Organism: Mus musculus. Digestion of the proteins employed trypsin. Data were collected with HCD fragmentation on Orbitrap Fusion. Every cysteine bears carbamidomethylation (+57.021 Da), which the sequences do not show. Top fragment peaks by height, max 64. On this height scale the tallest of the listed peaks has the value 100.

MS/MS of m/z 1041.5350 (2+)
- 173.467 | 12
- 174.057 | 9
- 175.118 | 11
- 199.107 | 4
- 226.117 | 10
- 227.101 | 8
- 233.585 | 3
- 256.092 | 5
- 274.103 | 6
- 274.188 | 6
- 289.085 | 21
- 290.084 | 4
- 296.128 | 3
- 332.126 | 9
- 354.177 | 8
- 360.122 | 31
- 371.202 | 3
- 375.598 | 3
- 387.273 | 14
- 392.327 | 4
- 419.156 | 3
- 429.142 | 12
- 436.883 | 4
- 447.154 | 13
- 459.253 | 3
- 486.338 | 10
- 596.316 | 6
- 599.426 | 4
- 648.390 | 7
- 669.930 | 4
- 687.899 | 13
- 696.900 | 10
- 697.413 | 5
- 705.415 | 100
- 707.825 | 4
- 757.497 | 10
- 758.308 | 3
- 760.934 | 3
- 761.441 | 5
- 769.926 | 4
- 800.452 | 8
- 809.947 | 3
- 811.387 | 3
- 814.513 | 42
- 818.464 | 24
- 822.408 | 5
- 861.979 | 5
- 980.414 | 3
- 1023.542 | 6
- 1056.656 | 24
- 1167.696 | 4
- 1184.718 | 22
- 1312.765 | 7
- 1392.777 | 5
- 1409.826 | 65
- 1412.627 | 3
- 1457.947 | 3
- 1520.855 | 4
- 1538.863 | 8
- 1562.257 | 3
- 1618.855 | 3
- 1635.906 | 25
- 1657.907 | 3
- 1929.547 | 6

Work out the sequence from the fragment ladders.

The uncharged mass of the precursor at m/z 1041.5350 (2+) is 2081.055 Da.

y ions in order from the C-terminus, measured from water plus a proton (19.018):
y1 175.118: +156.100 = R
y2 274.188: +99.070 = V
y3 387.273: +113.085 = L/I
y4 486.338: +99.065 = V
y5 599.426: +113.088 = L/I
y7 757.497: +158.071 = a gap that may be A + S, or G + T (this step gives no order)
y8 814.513: +57.016 = G
y ion 1056.656: +242.143 = a gap that may be E + L/I, or K + N (this step gives no order)
y ion 1184.718: +128.062 = Q
y ion 1312.765: +128.047 = Q
y ion 1409.826: +97.061 = P
y ion 1538.863: +129.037 = E
y ion 1635.906: +97.043 = P
Step from the last y ion to MH+: 446.16 = an open gap

The b-ion series, read from the N-terminus, with a start of 1.007 (one proton):
b1 174.057: +173.050 = M with the terminal +42.01
b2 289.085: +115.028 = D
b3 360.122: +71.037 = A
b4 447.154: +87.032 = S

Sequence with mass gaps: [+42.0106]-MDASPEPQQ(242.143 Da)G(158.071 Da)LVLVR. I and L are not distinguished.

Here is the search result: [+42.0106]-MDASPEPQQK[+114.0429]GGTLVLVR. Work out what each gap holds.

242.143 = K[+114.0429] (calculated 242.138)
158.071 = GT (calculated 158.069)
Total: 2081.058 Da calculated, 2081.055 Da from the precursor.

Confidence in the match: 99%
Fragment assignments: 175.118 y1; 274.188 y2; 387.273 y3; 486.338 y4; 599.426 y5; 757.497 y7; 814.513 y8; 1056.656 y9; 1184.718 y10; 1312.765 y11; 1409.826 y12; 705.415 y12 2+; 1538.863 y13; 769.926 y13 2+; 1635.906 y14; 818.464 y14 2+; 861.979 y15 2+; 174.057 b1; 289.085 b2; 360.122 b3; 447.154 b4; 1167.696 y10-NH3; 1392.777 y12-NH3; 696.900 y12-NH3 2+; 1520.855 y13-H2O; 760.934 y13-H2O 2+; 809.947 y14-NH3 2+; 429.142 b4-H2O; 332.126 a3; 419.156 a4; 199.107 int(PE-CO); 226.117 int(PQ); 227.101 int(PE); 256.092 int(DAS-H2O); 274.103 int(DAS); 354.177 int(PQQ); 371.202 int(QK[+114.0429]); 596.316 int(PQQK[+114.0429]); 822.408 int(PEPQQK[+114.0429]); 761.441 y13-H2O 2+ isotope